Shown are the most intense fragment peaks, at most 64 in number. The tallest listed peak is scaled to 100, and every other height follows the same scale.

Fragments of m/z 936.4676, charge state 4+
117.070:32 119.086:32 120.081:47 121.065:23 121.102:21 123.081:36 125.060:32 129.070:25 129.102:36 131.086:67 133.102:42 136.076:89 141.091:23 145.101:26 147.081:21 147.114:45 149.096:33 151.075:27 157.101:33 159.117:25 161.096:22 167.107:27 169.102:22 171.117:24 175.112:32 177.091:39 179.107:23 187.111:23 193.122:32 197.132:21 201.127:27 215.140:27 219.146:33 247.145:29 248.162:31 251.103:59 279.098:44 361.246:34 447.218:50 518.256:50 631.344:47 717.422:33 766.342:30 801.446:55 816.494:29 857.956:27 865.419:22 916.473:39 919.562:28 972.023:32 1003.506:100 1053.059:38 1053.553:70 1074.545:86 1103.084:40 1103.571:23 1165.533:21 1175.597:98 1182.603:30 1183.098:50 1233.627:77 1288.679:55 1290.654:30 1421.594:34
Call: DYIGM[Oxidation]AVVDGQLTC[Carbamidomethyl]VYNLGDREAELQVDQILTK [very likely]
Mods: oxidation on M5 and carbamidomethylation on C14; Calculated monoisotopic mass: 3741.8230 Da; Cleavages seen: 12 of 32; Species: Homo sapiens; Neutral mass: 3741.841 Da; Order taken from the database: D1-Y2, I3-V7, D9-Q11, L12-T13, C14-V15, Y16-L18, G19-Q26, D28-I30
Peak identities: imm. Y = 136.076, y18(2+) iso1 = 1053.553, a2 = 251.103, y20(2+) iso1 = 1183.098, y1 = 147.114, b2 = 279.098, y18(2+) = 1053.059, y1-H2O = 129.102, y3 = 361.246, y6 = 717.422, y2 = 248.162, y20(2+) = 1182.603, b7 = 766.342, y7 = 816.494, y15(2+) = 857.956, b8 = 865.419, b11 = 1165.533

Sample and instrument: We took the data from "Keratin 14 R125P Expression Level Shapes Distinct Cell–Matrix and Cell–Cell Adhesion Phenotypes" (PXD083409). Organism of origin: Homo sapiens. The sample: material: integrin adhesion complexes from keratinocytes; time: 72 h culture; extract: DTBP-crosslinked integrin adhesion complex isolation, in-gel trypsin digestion. The enzyme used for digestion was trypsin. The mass spectrometer was Q Exactive HF.